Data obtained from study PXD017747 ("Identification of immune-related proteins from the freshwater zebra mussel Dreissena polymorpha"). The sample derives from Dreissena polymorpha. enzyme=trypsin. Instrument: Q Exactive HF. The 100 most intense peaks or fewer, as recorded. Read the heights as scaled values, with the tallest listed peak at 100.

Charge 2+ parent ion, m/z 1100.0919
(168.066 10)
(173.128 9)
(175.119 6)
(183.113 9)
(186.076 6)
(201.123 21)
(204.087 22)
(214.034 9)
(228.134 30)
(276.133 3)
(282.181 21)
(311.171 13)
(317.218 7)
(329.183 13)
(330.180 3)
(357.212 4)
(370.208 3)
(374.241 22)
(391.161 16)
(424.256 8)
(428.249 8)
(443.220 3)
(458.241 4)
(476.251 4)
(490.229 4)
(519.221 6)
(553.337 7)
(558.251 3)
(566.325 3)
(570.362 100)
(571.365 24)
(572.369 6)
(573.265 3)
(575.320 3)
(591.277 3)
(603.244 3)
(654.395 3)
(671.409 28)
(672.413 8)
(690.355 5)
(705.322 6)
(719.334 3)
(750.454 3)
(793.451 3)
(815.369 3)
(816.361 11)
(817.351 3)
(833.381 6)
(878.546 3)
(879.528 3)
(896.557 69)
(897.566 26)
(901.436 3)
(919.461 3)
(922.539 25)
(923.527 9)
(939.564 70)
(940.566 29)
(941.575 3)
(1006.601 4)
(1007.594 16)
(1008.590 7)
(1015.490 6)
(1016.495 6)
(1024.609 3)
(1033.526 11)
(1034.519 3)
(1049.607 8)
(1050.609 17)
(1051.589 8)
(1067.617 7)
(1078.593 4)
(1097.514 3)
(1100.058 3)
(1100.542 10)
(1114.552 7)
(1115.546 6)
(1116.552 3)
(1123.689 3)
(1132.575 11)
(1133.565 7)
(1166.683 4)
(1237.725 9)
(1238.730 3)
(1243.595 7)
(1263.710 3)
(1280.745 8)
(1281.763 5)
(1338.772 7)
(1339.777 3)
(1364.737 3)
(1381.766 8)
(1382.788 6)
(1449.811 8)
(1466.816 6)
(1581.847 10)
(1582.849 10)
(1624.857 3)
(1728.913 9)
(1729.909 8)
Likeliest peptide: VTVQFDQTNVQPK(carb)TPVNLK (90%)
Mods: carbamylation on K13
Chemical formula: C97H159N27O31
Calculated mass: 2198.1695 Da
Precursor error: -0.1 ppm
Explained intensity: 60%
Bond coverage: 12 of 18
Protein match: Uncharacterized protein (DPMN_108715, A0A9D4K9F4)
Location: 606-624
Ions assigned: 570.362 y5, 939.564 y8, 228.134 internal VQ, 940.566 y8 isotope, 671.409 y6, 922.539 y8-NH3, 571.365 y5 isotope, 374.241 y3, 282.181 b3-H2O, 201.123 b2, 1050.609 y9-NH3, 391.161 internal QFD, 329.183 internal TVQ, 311.171 internal PVN, 1132.575 b10, 173.128 a2, 183.113 b2-H2O, 672.413 y6 isotope, 428.249 b4, 1280.745 y11, 1049.607 y9-H2O, 1381.766 y12, 424.256 internal PVNL, 1067.617 y9, 1243.595 b11-NH3, 1114.552 b10-H2O, 553.337 y5-NH3, 1016.495 b9-H2O isotope, 1015.490 b9-H2O, 572.369 y5 2nd isotope, 519.221 internal QFDQ, 690.355 b6, 490.229 internal VQFD, 476.251 internal TVQF, 357.212 y3-NH3, 1166.683 y10, 1263.710 y11-NH3, 1624.857 y14, 575.320 b5, 370.208 internal PK(carb)T, 1364.737 y12-NH3, 919.461 b8, 276.133 internal QF, 941.575 y8 2nd isotope, 901.436 b8-H2O, 654.395 y6-NH3